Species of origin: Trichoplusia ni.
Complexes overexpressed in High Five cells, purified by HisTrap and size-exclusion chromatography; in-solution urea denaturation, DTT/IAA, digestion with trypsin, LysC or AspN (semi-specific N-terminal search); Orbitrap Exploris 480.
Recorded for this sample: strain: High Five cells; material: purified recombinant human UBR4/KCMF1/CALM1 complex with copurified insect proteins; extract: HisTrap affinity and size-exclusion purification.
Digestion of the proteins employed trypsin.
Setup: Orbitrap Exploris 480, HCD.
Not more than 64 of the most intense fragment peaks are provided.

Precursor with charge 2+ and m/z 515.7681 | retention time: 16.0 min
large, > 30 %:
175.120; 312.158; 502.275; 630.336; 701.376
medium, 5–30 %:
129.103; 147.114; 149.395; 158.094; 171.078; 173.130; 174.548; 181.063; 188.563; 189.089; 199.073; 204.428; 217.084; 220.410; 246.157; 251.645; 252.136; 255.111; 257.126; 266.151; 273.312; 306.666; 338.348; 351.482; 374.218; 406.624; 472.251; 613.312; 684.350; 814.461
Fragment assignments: y1 +R = 175.12; y2 +A = 246.16; y3 +Q = 374.22; y4 +Q = 502.28; y4++ = 251.65; y5 +Q = 630.34; y6 +A = 701.38; y7 +L = 814.46; b2 +ES = 217.08; y1-NH3 = 158.09; y5-NH3 = 613.31; y6-NH3 = 684.35; b2-H2O = 199.07; b3-H2O = 312.16; a2 = 189.09; internal QQ = 257.13
Putative peptide: ESLAQQQAR
Conf.: 99%
Molecular formula: C41H71N15O16 | Bonds covered: 7 of 8 | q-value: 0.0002 | Source protein: non-specific serine/threonine protein kinase (LOC113507599, A0A7E5WZD4) | Taxon: Trichoplusia ni